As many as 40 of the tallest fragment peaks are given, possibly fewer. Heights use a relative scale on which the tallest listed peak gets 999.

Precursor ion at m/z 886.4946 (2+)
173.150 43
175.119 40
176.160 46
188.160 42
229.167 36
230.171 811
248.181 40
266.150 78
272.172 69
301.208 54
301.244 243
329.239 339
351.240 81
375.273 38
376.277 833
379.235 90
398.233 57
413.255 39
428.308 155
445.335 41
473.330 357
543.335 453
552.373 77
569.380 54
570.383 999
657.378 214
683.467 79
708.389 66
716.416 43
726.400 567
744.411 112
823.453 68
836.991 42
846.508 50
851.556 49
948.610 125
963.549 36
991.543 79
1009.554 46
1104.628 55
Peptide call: [TMT6plex]-VVDNS[Phospho]PPALPPK[TMT6plex] (very high, 99%)
Molecular formula: C72[13C]8H133N16[15N]2O24P
Precursor mass error: +3.4 ppm
Backbone bonds with an ion: 10 of 11
Protein: CRK SH3-binding GNRP (Rapgef1, Q3UHC1)
Measured neutral mass: 1770.975 Da
Residues the ladder does not order: P7-A8
Ions assigned: whole tag 230.171, internal PPA 266.150, a1 301.244, b1 329.239, y1 376.277, internal PPAL 379.235, b2 428.308, y2 473.330, b3 543.335, y3-H2O 552.373, y3 570.383, b4 657.378, y4 683.467, b5-H3PO4 726.400, b6-H3PO4 823.453, y6 851.556, y7 948.610, b8-H3PO4 991.543, b9-H3PO4 1104.628

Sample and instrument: The sample comes from Mus musculus. Sample details: material: cultured cortical neurons; time: 14-15 days in vitro; medium: Basal Medium Eagle with B-27, FBS, glucose, L-glutamine; extract: phosphopeptide enrichment; mixed conditions: control vector (channels 126-128C) and Slk knockdown shRNA (channels 129N-131). The digest was prepared with trypsin. Instrument: Q Exactive (fragmentation by HCD).